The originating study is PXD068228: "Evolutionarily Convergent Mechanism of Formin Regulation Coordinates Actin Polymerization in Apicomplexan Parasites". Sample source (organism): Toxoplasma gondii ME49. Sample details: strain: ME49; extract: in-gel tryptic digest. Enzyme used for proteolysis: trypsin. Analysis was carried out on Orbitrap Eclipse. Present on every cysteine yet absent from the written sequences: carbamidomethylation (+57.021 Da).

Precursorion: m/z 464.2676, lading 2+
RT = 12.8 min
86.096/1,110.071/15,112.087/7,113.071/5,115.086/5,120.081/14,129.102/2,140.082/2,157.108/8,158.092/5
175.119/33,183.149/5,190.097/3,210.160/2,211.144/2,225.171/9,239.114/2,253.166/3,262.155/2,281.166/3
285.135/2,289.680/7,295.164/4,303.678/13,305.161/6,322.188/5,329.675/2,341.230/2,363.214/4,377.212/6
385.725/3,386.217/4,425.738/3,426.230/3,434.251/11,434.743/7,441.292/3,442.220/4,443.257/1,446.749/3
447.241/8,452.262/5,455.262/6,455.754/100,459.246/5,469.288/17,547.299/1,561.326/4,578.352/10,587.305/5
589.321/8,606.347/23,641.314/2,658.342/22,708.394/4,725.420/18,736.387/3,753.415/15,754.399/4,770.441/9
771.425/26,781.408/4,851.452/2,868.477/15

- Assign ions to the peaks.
  175.119  y1 +R
322.188  y2 +F
459.246  y3 +H
587.305  y4 +Q
658.342  y5 +A
329.675  y5++
771.425  y6 +L
386.217  y6++
341.230  b3 +RLA
469.288  b4 +Q
606.347  b5 +H
303.678  b5++
753.415  b6 +F
377.212  b6++
157.108  y1-H2O
158.092  y1-NH3
305.161  y2-NH3
442.220  y3-NH3
641.314  y5-NH3
754.399  y6-NH3
253.166  b2-NH3
452.262  b4-NH3
589.321  b5-NH3
295.164  b5-NH3++
736.387  b6-NH3
441.292  a4
578.352  a5
725.420  a6
455.262  parent-H2O++
455.754  parent-NH3++
285.135  int(HF)
86.096  imm(L/I)
110.071  imm(H)
112.087  imm(R-NH3)
120.081  imm(F)

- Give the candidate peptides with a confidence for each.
  RLAQHFR [0.99]

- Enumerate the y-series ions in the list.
  y1, y2, y3, y4, y5 and y6.

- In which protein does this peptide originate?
  Polymorphic pseudokinase ROP5 (ROP5, F2YGR7), residues 128 to 134; the same sequence is also encoded elsewhere (other genes: 7).